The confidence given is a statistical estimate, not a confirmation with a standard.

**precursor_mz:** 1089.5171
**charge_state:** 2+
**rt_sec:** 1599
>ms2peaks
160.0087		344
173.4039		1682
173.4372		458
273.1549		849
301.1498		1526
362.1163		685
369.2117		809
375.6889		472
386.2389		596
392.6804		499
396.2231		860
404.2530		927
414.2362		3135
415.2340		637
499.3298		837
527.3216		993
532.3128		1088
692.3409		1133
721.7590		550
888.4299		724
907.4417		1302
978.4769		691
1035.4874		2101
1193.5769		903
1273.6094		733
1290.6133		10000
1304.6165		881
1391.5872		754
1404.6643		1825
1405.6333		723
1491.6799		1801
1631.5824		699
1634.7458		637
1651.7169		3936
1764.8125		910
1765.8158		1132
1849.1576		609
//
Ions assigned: {"404.2530": "y(4)", "532.3128": "y(6) +GA", "692.3409": "y(7) +C(cam)", "907.4417": "y(9) +SQ", "978.4769": "y(10) +A", "1035.4874": "y(11) +G", "1193.5769": "y(13) +GT", "1290.6133": "y(14) +P", "1404.6643": "y(15) +N", "1491.6799": "y(16) +S", "1651.7169": "y(17) +C(cam)", "1764.8125": "y(18) +I", "301.1498": "b(4)", "414.2362": "b(5) +L", "527.3216": "b(6) +I", "888.4299": "b(9) +C(cam)SN", "386.2389": "y(4)-H2O", "1273.6094": "y(14)-NH3", "396.2231": "b(5)-H2O", "273.1549": "a(4)", "499.3298": "a(6)", "362.1163": "int(C(cam)SN)", "1765.8158": "y(18) isotope"}
First choice: SGGVLIC(cam)SNPGTGASQC(cam)GAGISK
P(correct): 99%
Modifications: carbamidomethylation on C7 and carbamidomethylation on C17; Molecular formula: C87H148N28O33S2; Precursor error: -0.4 ppm; Organism: Ferrimicrobium acidiphilum; Peptide ends: one end was not made by the enzyme

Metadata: The sample comes from Ferrimicrobium acidiphilum DSM 19497. Experimental condition: strain: DSM 19497; material: cells. The enzyme used for digestion was trypsin. Note that the data were acquired on Orbitrap Fusion with HCD fragmentation.